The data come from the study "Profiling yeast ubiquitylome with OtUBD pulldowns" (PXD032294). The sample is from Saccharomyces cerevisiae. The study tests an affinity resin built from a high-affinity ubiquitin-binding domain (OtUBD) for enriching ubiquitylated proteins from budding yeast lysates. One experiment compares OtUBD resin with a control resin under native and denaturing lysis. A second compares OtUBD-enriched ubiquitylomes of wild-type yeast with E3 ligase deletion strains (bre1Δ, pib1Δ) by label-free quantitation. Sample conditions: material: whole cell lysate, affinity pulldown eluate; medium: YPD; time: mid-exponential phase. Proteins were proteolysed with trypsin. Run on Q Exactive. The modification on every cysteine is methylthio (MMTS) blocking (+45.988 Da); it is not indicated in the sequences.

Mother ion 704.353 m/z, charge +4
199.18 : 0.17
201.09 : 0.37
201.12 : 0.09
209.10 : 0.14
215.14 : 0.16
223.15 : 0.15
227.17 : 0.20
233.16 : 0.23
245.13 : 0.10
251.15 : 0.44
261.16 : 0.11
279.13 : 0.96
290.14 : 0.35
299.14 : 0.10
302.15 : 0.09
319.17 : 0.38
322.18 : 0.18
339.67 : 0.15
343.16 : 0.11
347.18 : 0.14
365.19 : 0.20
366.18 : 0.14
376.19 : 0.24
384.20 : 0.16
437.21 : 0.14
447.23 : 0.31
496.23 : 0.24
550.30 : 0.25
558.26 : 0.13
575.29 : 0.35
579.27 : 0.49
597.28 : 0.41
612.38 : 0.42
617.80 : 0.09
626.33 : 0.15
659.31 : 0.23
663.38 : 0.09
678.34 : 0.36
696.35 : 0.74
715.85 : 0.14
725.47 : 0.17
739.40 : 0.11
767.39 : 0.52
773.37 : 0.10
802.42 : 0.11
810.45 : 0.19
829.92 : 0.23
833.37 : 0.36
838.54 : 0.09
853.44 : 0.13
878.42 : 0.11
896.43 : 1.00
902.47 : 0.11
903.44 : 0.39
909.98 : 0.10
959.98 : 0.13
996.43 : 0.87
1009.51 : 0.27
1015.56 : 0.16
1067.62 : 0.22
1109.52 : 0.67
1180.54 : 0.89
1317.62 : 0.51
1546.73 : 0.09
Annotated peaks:
- 896.43: b8
- 1180.54: y10
- 996.43: y8
- 696.35: b6
- 1109.52: y9
- 767.39: b7
- 1317.62: y11
- 579.27: b5-18
- 251.15: b2
- 597.28: b5
- 903.44: y15(2+)
- 319.17: y3
- 201.09: int(AE)
- 833.37: y7
- 678.34: b6-18
- 290.14: b5-18(2+)
- 575.29: y5
- 447.23: y4
- 1009.51: b9
- 376.19: int(FLD)
- 496.23: b4
- 233.16: int(LF-28)
- 659.31: y11(2+)
- 365.19: b3
- 322.18: int(IHA)
- 384.20: b7(2+)
- 223.15: a2
- 339.67: b6-18(2+)
- 626.33: b11-18(2+)
- 209.10: int(HA)
- 437.21: int(DIHA)
- 347.18: b3-18
- 366.18: int(DIH)
- 715.85: y12(2+)
- 853.44: b15(2+)
- 558.26: y5-17
- 959.98: y16(2+)
- 261.16: int(LF)
- 878.42: b8-18
- 299.14: b5(2+)
- 773.37: y13(2+)
- 909.98: b16(2+)
- 201.12: int(TV)
- 302.15: y3-17
Candidate: HLNMTVAELFLDIHAIYEEQQGSR
Posterior probability: 99%
Intensity explained: 77%
Bonds covered: 18 of 23
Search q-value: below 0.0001
Precursor neutral mass: 2813.383 Da
Order taken from the database: H1-L2, F10-L11, G22-R24